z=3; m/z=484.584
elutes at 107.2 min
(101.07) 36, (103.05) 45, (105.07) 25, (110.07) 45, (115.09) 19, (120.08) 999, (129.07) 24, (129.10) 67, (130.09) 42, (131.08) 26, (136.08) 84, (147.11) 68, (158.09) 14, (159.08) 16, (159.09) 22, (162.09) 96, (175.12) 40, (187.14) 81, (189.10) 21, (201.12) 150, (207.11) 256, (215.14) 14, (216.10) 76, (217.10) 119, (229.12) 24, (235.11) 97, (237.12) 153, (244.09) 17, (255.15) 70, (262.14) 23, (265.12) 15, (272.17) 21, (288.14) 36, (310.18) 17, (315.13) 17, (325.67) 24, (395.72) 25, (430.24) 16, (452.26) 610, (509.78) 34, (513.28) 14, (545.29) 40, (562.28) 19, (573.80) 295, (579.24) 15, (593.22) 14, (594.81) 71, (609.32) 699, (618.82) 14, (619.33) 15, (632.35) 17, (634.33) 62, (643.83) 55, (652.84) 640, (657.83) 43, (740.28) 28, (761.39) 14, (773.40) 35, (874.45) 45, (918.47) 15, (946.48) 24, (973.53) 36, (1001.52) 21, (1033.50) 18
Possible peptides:
* FSAGADIRGFSAPR	99%
Calculated mass: 1450.7317 Da; Explained intensity: 78%; Backbone bonds with an ion: 11 of 13; Precursor neutral mass: 1450.730 Da; Residues the ladder does not order: G9-F10, S11-A12
Marked peaks:
(101.07) 36 [int(AG-CO)], (103.05) 45 [?], (105.07) 25 [?], (110.07) 45 [?], (115.09) 19 [?], (120.08) 999 [imm F], (129.07) 24 [int(AG)], (129.10) 67 [?], (130.09) 42 [?], (131.08) 26 [int(SA-CO)], (136.08) 84 [?], (147.11) 68 [?], (158.09) 14 [y1-NH3], (159.08) 16 [int(SA)], (159.09) 22 [?], (162.09) 96 [?], (175.12) 40 [y1], (187.14) 81 [?], (189.10) 21 [?], (201.12) 150 [int(DI-CO)], (207.11) 256 [a2], (215.14) 14 [?], (216.10) 76 [int(SAG)], (217.10) 119 [b2-H2O], (229.12) 24 [int(DI)], (235.11) 97 [b2], (237.12) 153 [?], (244.09) 17 [int(GAD)], (255.15) 70 [y2-NH3], (262.14) 23 [?], (265.12) 15 [?], (272.17) 21 [y2], (288.14) 36 [b3-H2O], (310.18) 17 [?], (315.13) 17 [int(AGAD)], (325.67) 24 [?], (395.72) 25 [y7++], (430.24) 16 [y4], (452.26) 610 [y8++], (509.78) 34 [y9++], (513.28) 14 [?], (545.29) 40 [y10++], (562.28) 19 [?], (573.80) 295 [y11++], (579.24) 15 [?], (593.22) 14 [?], (594.81) 71 [?], (609.32) 699 [y12++], (618.82) 14 [?], (619.33) 15 [?], (632.35) 17 [?], (634.33) 62 [y6], (643.83) 55 [y13-H2O++], (652.84) 640 [y13++], (657.83) 43 [?], (740.28) 28 [?], (761.39) 14 [?], (773.40) 35 [y7-NH3], (874.45) 45 [?], (918.47) 15 [?], (946.48) 24 [?], (973.53) 36 [?], (1001.52) 21 [y9-NH3], (1033.50) 18 [?]

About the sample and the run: This one is from Homo sapiens. Sample conditions: method: Q Exactive, LC-MS/MS. Protease used: trypsin. Ions fragmented via HCD.